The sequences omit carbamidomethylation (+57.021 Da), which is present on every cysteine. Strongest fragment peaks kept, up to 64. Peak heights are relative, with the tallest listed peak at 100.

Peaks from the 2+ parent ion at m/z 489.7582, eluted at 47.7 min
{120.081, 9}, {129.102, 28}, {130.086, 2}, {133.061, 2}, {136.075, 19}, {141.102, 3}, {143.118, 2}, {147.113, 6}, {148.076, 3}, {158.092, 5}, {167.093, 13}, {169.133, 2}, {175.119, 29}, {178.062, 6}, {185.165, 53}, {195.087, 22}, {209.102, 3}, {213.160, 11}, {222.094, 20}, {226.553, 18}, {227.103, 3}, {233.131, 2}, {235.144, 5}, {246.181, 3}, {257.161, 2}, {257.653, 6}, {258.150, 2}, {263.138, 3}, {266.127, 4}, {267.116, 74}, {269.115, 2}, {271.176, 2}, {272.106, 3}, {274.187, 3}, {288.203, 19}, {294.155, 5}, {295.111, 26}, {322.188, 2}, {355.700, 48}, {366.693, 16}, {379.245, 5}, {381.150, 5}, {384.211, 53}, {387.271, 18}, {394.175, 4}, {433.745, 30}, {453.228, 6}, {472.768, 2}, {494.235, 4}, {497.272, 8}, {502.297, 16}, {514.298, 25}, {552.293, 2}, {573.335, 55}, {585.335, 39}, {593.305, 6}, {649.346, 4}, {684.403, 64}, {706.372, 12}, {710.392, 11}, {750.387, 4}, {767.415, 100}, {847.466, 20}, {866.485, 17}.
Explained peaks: 175.12 (y1 +R) | 288.20 (y2 +L) | 514.30 (y4 +PE) | 257.65 (y4^2+) | 585.34 (y5 +A) | 684.40 (y6 +V) | 847.47 (y7 +Y) | 295.11 (b2 +MY) | 394.18 (b3 +V) | 158.09 (y1-NH3) | 271.18 (y2-NH3) | 497.27 (y4-NH3) | 267.12 (a2) | 136.08 (imm(Y))
Call: MYVAPELR 99%
PTMs: none | Molecular formula: C44H71N11O12S | Mass error: +1.4 ppm | Bond coverage: 6 of 7 | Source protein: Ribosome-binding factor A (rbfA, H9UA09) | Protein's organism: Fervidobacterium pennivorans | Measured neutral mass: 977.502 Da | Order not shown by the fragments: P5-E6

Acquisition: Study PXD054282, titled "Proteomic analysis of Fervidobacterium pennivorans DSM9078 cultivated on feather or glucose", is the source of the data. Species: Fervidobacterium pennivorans DSM 9078. Experimental condition: strain: DSM 9078; genome: CP003260. Digestion enzyme: trypsin. The measurements were made on Orbitrap Exploris 480.